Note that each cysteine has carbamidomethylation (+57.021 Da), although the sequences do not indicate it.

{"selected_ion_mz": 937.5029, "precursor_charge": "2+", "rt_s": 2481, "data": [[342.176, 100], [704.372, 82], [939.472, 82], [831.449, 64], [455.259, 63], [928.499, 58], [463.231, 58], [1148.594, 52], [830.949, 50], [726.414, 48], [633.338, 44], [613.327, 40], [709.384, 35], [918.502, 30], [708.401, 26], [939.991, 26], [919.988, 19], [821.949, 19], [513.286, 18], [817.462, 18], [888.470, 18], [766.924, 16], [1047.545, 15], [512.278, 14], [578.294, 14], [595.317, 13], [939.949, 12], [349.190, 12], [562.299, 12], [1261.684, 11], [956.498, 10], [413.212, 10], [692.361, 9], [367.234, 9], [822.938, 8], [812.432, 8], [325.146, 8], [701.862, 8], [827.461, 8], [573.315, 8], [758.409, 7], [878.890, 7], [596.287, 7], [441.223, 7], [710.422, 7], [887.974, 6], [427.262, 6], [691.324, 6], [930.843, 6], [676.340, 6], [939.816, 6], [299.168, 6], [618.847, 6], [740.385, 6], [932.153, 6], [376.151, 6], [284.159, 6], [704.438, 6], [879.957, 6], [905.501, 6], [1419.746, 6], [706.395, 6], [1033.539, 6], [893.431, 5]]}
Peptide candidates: {"VNQIGTLTETIAAVNMAK": "high"}
Modified residues: none; Chemical formula: C80H140N22O27S; Monoisotopic mass: 1872.9979 Da; Precursor error: -3.5 ppm; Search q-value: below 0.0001; Order not shown by the fragments: M16-K18
Marked peaks: internal QIG at 299.168, b3-NH3 at 325.146, b3 at 342.176, y3 at 349.190, internal NQIG at 413.212, a4 at 427.262, b4 at 455.259, y4 at 463.231, b5 at 512.278, y5 at 562.299, b6-H2O at 595.317, b6 at 613.327, y6 at 633.338, y14-NH3^2+ at 701.862, y7 at 704.372, b7-H2O at 708.401, b7-NH3 at 709.384, b7 at 726.414, y15-NH3^2+ at 758.409, y15^2+ at 766.924, y8 at 817.462, y16-H2O^2+ at 821.949, b8 at 827.461, y16^2+ at 830.949, y16^2+ 13C at 831.449, y17^2+ at 887.974, y9 at 918.502, precursor-H2O^2+ at 928.499, b9-NH3 at 939.472, b9 at 956.498, y10 at 1047.545, y11 at 1148.594, y12 at 1261.684, y14 at 1419.746

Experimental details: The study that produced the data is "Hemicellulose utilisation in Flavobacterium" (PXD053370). The sample is from Flavobacterium sp. F52. Experimental condition: material: whole cells; medium: minimal A medium with glucose. For digestion, trypsin was used. Which instrument? Orbitrap Fusion.